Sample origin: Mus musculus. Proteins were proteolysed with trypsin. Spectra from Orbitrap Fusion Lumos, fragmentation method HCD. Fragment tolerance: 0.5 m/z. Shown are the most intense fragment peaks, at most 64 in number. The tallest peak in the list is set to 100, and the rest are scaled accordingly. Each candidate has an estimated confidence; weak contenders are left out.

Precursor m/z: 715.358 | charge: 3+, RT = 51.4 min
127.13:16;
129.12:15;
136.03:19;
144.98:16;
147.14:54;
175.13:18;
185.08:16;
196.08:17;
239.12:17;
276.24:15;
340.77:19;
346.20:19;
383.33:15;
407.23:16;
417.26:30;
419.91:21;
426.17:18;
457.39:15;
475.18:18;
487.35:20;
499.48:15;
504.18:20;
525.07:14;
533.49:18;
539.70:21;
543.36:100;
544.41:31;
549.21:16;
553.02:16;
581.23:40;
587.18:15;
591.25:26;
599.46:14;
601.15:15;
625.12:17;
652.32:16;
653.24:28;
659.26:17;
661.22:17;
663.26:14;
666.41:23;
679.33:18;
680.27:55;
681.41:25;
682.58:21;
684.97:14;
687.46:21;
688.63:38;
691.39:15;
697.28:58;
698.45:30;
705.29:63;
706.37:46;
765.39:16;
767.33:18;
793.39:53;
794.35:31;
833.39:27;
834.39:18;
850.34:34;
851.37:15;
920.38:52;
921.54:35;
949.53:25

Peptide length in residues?
The peptide is 20 residues long.

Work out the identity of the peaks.
mz,ion
175.13,y1
340.77,b6 2+
346.20,y3
417.26,y4
504.18,y5
581.23,b5
591.25,y6
652.32,a6
680.27,b6
681.41,b6 M+1
705.29,y7
765.39,a7
793.39,b7
794.35,b7 M+1
833.39,y8
834.39,y8 M+1
850.34,b8
851.37,b8 M+1
920.38,y9
921.54,y9 M+1
949.53,b9

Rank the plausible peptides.
1) QRAPQVIGVM[+15.9949]QSQNSSAGNR: very high